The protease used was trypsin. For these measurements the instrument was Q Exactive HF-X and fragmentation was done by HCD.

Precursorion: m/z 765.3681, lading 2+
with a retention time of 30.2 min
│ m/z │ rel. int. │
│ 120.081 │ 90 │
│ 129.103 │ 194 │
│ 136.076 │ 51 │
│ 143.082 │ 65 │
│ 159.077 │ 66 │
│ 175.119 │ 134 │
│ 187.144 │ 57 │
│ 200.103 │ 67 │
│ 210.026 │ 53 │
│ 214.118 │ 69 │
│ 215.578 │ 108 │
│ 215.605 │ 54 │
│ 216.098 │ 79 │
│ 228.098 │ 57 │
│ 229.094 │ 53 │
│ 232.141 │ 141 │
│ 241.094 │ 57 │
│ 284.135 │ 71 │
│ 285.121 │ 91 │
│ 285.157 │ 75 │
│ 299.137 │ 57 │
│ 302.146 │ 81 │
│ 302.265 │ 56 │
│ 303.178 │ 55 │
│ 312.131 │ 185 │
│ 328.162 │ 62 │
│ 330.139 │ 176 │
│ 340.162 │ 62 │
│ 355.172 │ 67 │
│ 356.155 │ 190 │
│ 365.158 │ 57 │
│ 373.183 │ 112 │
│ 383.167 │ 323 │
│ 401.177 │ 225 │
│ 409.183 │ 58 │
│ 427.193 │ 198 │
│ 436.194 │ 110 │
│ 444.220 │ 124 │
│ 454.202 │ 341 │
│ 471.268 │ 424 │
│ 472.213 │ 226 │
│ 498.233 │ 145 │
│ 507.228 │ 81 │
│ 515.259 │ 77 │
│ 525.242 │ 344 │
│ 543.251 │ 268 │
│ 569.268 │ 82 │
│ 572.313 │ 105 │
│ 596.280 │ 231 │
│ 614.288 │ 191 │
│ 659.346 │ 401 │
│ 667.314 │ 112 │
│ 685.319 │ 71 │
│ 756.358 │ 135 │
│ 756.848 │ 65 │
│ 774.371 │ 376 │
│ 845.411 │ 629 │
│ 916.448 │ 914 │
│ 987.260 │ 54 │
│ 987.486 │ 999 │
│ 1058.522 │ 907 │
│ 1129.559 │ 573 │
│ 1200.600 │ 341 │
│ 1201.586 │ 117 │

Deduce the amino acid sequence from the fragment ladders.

With a charge of 2+, the precursor at m/z 765.3681 amounts to 1528.722 Da as a neutral molecule.

Series: y; read from: C-terminus; start: water plus a proton (19.018):
y1 175.119: +156.101 = R
y2 232.141: +57.022 = G
y3 303.178: +71.037 = A
y5 471.268: +168.090 = a gap, perhaps A + P
y6 572.313: +101.045 = T
y7 659.346: +87.033 = S
y8 774.371: +115.025 = D
y9 845.411: +71.040 = A
y10 916.448: +71.037 = A
y11 987.486: +71.038 = A
y12 1058.522: +71.036 = A
y13 1129.559: +71.037 = A
y14 1200.600: +71.041 = A
Last y -> MH+ (whole peptide): 329.13 = an unresolved gap

Starting from a proton (1.007), the b series reads from the N-terminus:
b ion 330.139: +329.132 = an unresolved gap
b ion 401.177: +71.038 = A
b ion 472.213: +71.036 = A
b ion 543.251: +71.038 = A
b ion 614.288: +71.037 = A
b ion 685.319: +71.031 = A
b ion 756.358: +71.039 = A

That gives [329.132 Da]AAAAAADST[168.090 Da]AGR; these steps do not settle the rest.

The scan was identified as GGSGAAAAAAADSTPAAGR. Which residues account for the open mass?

329.132 Da is GGSGA, whose residues add up to 329.134.
168.090 Da is PA, whose residues add up to 168.090.
Its calculated mass is 1528.723 Da, and the precursor gives 1528.722.

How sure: 0.99
Fragment ions:
175.119	y1
232.141	y2
303.178	y3
471.268	y5
572.313	y6
659.346	y7
774.371	y8
845.411	y9
916.448	y10
987.486	y11
1058.522	y12
1129.559	y13
1200.600	y14
330.139	b5
401.177	b6
472.213	b7
543.251	b8
614.288	b9
685.319	b10
756.358	b11
241.094	b4-H2O
312.131	b5-H2O
383.167	b6-H2O
454.202	b7-H2O
525.242	b8-H2O
596.280	b9-H2O
667.314	b10-H2O
302.146	a5
373.183	a6
444.220	a7
515.259	a8
756.848	precursor-NH3++
143.082	AA internal
200.103	GAA internal
214.118	AAA internal
216.098	SGA internal
285.157	AAAA internal